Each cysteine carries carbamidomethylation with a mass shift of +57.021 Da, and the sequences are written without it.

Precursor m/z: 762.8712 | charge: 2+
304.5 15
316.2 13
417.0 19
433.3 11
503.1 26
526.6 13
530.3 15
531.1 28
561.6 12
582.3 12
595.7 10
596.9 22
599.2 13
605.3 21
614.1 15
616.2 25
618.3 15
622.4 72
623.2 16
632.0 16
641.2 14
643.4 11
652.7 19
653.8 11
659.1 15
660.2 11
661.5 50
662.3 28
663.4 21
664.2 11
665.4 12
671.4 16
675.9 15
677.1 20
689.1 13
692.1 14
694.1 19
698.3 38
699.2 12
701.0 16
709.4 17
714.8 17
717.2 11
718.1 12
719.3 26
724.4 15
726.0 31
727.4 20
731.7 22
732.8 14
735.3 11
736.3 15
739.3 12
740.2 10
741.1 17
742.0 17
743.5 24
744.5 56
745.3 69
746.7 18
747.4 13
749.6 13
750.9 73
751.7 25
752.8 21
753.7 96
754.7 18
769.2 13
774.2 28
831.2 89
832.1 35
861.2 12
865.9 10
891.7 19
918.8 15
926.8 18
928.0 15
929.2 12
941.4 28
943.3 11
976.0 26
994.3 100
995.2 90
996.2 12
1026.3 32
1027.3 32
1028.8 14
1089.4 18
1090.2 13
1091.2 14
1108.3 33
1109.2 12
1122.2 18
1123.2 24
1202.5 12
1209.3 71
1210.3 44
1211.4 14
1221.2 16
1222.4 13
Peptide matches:
- AMISQYGDEIIER	0.99
Error: -0.8 ppm; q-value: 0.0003; Protein: Aspartic proteinase (KP509_38G036700, A0A8T2Q3Y9); Position in protein: 325-337; Taxon: Ceratopteris richardii; Measured neutral mass: 1523.728 Da; Stretches of unproven order: A1-M2, E9-I10, I11-R13
Identified fragments: y3+ = 417.0, a5+ = 503.1, b5+ = 531.1, y10++ = 605.3, y5+ = 659.1, y11++ = 661.5, b6-NH3+ = 677.1, b6+ = 694.1, b7+ = 750.9, precursor-H2O++ = 753.7, y6+ = 774.2, y7+ = 831.2, y7+ iso1 = 832.1, y8+ = 994.3, b10+ = 1108.3, b10+ iso1 = 1109.2, y9+ = 1122.2, y10+ = 1209.3, y10+ iso1 = 1210.3

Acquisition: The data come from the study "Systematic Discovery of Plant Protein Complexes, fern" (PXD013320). Sample species: Ceratopteris richardii. Conditions of this sample: run type: fraction series; material: frond extract; extract: native extract, size exclusion chromatography. Digestion: trypsin. Instrument = Orbitrap Fusion. Fragment tolerance: 0.5 m/z.